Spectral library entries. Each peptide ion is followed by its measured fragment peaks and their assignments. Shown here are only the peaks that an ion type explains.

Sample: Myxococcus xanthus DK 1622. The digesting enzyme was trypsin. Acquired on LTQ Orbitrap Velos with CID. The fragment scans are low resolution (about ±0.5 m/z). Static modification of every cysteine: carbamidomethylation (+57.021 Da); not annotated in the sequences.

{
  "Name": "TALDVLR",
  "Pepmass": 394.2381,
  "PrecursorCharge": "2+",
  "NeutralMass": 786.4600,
  "peakList": [[173.0,30,"b2"],[175.2,3,"y1"],[286.2,7,"b3"],[288.1,5,"y2"],[308.1,5,"y5++"],[387.2,7,"y3"],[502.3,27,"y4"],[503.3,5,"y4 M+1"],[615.4,100,"y5"],[616.4,25,"y5 M+1"]]
}
Certainty: very strong, 99%

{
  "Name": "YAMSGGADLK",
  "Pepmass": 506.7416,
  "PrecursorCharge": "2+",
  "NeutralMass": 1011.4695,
  "peakList": [[207.0,28,"a2"],[235.1,40,"b2"],[260.2,13,"y2"],[366.1,9,"b3"],[375.2,3,"y3"],[389.7,10,"y8++"],[435.2,7,"b4-H2O"],[436.3,2,"b4-H2O M+1"],[453.3,10,"b4"],[454.4,3,"b4 M+1"],[497.5,15,"precursor-H2O++"],[560.4,24,"y6"],[561.3,8,"y6 M+1"],[647.4,60,"y7"],[648.3,16,"y7 M+1"],[753.3,10,"b8"],[754.4,5,"b8 M+1"],[760.4,3,"y8-H2O"],[761.5,2,"y8-H2O M+1"],[778.4,100,"y8"],[779.4,35,"y8 M+1"],[849.5,9,"y9"],[866.4,2,"b9"]]
}
Certainty: very strong, 99%

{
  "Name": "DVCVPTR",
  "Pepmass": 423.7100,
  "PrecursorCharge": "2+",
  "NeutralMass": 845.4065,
  "peakList": [[175.3,3,"y1"],[187.1,35,"a2"],[215.0,26,"b2"],[316.7,42,"y5++"],[366.4,11,"y6++"],[373.2,45,"y3"],[374.2,4,"y3 M+1"],[375.2,27,"b3"],[414.6,73,"precursor-H2O++"],[472.3,34,"y4"],[474.2,22,"b4"],[632.4,100,"y5"],[633.3,12,"y5 M+1"]]
}
Certainty: strong, 95%

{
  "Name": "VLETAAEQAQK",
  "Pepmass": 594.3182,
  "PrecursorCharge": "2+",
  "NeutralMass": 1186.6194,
  "peakList": [[213.2,31,"b2"],[342.2,17,"b3"],[346.1,19,"y3"],[443.1,18,"b4"],[496.2,36,"b5-H2O"],[514.4,62,"b5"],[567.3,32,"b6-H2O"],[603.3,19,"y5"],[674.3,100,"y6"],[675.3,27,"y6 M+1"],[714.4,15,"b7"],[745.4,50,"y7"],[846.4,65,"y8"],[913.5,28,"b9"],[975.5,74,"y9"],[976.5,19,"y9 M+1"],[1041.5,20,"b10"],[1042.5,16,"b10 M+1"]]
}
Certainty: very strong, 99%